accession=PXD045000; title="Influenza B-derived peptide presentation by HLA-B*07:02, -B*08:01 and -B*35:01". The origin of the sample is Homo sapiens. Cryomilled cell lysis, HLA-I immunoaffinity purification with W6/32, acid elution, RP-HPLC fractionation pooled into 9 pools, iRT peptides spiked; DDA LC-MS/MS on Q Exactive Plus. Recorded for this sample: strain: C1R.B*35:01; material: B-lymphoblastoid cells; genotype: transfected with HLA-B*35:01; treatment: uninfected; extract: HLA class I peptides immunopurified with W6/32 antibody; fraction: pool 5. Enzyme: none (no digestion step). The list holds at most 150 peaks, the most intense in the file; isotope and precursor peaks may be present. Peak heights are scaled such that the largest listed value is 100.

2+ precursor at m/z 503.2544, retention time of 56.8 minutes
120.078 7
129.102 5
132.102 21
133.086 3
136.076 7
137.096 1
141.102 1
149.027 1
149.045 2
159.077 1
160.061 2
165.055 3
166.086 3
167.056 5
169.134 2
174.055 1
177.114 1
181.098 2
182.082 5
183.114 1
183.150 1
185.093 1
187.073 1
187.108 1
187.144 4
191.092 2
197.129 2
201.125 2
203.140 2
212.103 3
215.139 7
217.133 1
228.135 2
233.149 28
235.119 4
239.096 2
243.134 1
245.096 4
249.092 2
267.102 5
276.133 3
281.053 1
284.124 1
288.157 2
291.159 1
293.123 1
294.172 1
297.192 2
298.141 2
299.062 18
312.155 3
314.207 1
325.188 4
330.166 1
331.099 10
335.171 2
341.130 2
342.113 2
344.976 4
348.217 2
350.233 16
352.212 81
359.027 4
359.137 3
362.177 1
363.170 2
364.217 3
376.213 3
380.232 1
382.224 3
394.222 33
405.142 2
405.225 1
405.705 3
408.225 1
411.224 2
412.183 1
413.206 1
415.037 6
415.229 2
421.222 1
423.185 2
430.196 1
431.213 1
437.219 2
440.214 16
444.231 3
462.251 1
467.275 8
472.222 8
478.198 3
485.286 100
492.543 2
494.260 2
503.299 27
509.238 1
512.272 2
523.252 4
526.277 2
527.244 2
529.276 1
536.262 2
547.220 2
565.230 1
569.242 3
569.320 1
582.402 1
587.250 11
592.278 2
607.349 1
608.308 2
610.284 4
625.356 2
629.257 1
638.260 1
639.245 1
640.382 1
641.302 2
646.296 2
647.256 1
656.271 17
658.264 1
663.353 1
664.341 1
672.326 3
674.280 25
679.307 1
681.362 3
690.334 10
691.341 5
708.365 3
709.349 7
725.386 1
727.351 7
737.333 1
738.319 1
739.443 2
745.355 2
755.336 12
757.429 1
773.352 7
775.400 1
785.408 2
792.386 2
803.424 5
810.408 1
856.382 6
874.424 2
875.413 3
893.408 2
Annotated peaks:
mz,ion
132.102,y1 +L
233.149,y2 +T
245.096,b2 +M(+15.99)P
359.137,b3 +N
472.222,b4 +L
587.250,b5 +D
674.280,b6 +S
773.352,b7 +V
215.139,y2-H2O
314.207,y3-H2O
181.098,b2-CH4SO
341.130,b3-H2O
342.113,b3-NH3
408.225,b4-CH4SO
523.252,b5-CH4SO
569.242,b5-H2O
610.284,b6-CH4SO
656.271,b6-H2O
709.349,b7-CH4SO
755.336,b7-H2O
856.382,b8-H2O
444.231,a4
745.355,a7
288.157,int. SVT
325.188,int. PNL
430.196,int. NLDS
440.214,int. PNLD
527.244,int. PNLDS
First choice: M(+15.99)PNLDSVTL
Probability: 0.99
Molecular formula: C42H72N10O16S; Precursor mass error: +9.3 ppm; Explained intensity: 27%; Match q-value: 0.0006; From protein: Conserved oligomeric Golgi complex subunit 6 (COG6, Q9Y2V7); Precursor neutral mass: 1004.494 Da; Residues whose order the peaks leave open: M1-P2